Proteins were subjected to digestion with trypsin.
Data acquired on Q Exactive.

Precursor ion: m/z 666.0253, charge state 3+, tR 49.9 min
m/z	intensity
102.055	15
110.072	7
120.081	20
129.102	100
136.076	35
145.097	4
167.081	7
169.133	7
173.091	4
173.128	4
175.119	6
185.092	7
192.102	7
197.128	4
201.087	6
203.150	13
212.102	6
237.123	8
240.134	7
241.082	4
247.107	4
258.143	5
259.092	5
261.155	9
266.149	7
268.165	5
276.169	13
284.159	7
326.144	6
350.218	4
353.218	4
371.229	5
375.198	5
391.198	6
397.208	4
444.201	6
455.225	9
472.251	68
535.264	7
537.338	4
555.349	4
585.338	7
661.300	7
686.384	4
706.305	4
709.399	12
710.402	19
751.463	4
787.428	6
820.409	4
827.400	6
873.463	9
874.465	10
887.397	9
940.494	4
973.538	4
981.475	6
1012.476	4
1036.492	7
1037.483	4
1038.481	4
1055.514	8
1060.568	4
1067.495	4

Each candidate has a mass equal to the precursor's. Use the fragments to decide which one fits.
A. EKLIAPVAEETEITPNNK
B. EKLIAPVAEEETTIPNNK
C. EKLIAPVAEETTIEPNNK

B fits best. Ion types: b and y; matched: 8 for A, 10 for B and 7 for C.

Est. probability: 99%
Matched peaks:
m/z 102.055: a1
m/z 129.102: y1-H2O
m/z 240.134: b2-H2O
m/z 258.143: b2
m/z 261.155: y2
m/z 268.165: internal-APV
m/z 326.144: internal-PNN
m/z 353.218: b3-H2O
m/z 371.229: b3
m/z 375.198: y3
m/z 397.208: internal-PVAE
m/z 455.225: y4-NH3
m/z 472.251: y4
m/z 537.338: b5-H2O
m/z 555.349: b5
m/z 585.338: y5
m/z 686.384: y6
m/z 751.463: b7
m/z 787.428: y7